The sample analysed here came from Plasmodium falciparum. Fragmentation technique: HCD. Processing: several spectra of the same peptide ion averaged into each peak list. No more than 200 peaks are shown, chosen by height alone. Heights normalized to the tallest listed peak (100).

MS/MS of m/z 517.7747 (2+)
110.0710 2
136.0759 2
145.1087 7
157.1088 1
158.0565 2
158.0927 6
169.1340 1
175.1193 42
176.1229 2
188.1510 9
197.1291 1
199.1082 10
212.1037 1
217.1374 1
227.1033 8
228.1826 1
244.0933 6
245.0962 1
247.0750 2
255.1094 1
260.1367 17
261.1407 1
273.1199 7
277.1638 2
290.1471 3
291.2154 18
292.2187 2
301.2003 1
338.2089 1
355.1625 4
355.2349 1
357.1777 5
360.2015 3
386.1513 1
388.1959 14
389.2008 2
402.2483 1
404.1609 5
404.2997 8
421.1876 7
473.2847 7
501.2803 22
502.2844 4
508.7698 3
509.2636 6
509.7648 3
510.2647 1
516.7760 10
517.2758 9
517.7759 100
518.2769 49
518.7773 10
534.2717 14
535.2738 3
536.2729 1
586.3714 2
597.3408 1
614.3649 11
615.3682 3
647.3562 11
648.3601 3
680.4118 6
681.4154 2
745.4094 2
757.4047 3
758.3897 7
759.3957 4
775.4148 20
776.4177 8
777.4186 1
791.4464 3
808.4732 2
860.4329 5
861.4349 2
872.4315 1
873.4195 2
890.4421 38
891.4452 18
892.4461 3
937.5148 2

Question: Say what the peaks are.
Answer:
y1: 175.12
y2: 290.15
y3: 421.19
y4: 534.27
y5: 647.36
y6: 775.41
b1: 260.14
b2: 388.20
b3: 501.28
b4: 614.36
b5: 745.41
b6: 860.43
y1-H2O: 157.11
y1-NH3: 158.09
y2-NH3: 273.12
y3-NH3: 404.16
y6-H2O: 757.40
y6-NH3: 758.39
b4-NH3: 597.34
a2: 360.20
a3: 473.28
a4: 586.37
precursor-H2O 2+: 508.77
precursor-NH3 2+: 509.26
precursor 2+: 517.78
internal MD: 247.08
internal QLL: 355.23
cleaved tag: 145.11
y1 iso1: 176.12
b1 iso1: 261.14
b2 iso1: 389.20
b3 iso1: 502.28
precursor-NH3 2+ iso1: 509.76
precursor-NH3 2+ iso2: 510.26
precursor 2+ iso1: 518.28
precursor 2+ iso2: 518.78
y4 iso1: 535.27
y4 iso2: 536.27
b4 iso1: 615.37
y5 iso1: 648.36
y6-NH3 iso1: 759.40
y6 iso1: 776.42
y6 iso2: 777.42
b6 iso1: 861.43

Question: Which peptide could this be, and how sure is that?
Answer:
- (itraq4)-DQLLMDR - 99%

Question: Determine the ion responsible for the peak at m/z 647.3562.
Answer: Peak at m/z 647.3562, assigned y5: the last 5 residues (LLMDR), charge 1+.

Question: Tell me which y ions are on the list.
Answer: y1, y2, y3, y4, y5 and y6.

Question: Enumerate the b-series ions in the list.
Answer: b1, b2, b3, b4, b5 and b6.